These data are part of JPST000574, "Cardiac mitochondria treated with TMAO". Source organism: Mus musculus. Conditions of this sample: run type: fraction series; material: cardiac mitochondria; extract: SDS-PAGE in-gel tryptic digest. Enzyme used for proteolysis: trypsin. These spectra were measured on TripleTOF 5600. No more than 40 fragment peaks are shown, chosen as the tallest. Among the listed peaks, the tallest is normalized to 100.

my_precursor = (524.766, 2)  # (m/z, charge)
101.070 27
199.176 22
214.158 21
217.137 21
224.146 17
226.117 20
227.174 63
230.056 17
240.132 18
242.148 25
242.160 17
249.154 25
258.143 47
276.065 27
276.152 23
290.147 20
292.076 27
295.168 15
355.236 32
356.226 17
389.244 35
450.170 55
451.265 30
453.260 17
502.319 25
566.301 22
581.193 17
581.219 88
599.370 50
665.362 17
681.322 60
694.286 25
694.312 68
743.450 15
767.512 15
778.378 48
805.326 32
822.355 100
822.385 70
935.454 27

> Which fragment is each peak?
- y2, 290.15
- y3, 450.17
- y4, 581.22
- y5, 694.31
- y6, 822.36
- y7, 935.45
- b2, 227.17
- b3, 355.24
- b5, 599.37
- y6-NH3, 805.33
- a2, 199.18
- internal LQ-CO, 214.16
- internal LQ, 242.15
- internal C[Carbamidomethyl]D, 276.07
- internal MC[Carbamidomethyl], 292.08
- Imm-Q, 101.07

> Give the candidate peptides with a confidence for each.
ILQIMC[Carbamidomethyl]DR
Est. probability: 99%
Other contenders: nothing close

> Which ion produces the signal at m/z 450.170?
The identity of the m/z 450.170 peak is y3: the last 3 residues (CDR), charge 1+.

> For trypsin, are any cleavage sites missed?
Zero missed sites.

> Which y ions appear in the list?
y2, y3, y4, y5, y6 and y7.

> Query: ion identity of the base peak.
The identity of the m/z 822.355 peak is y6: the last 6 residues (QIMCDR), charge 1+.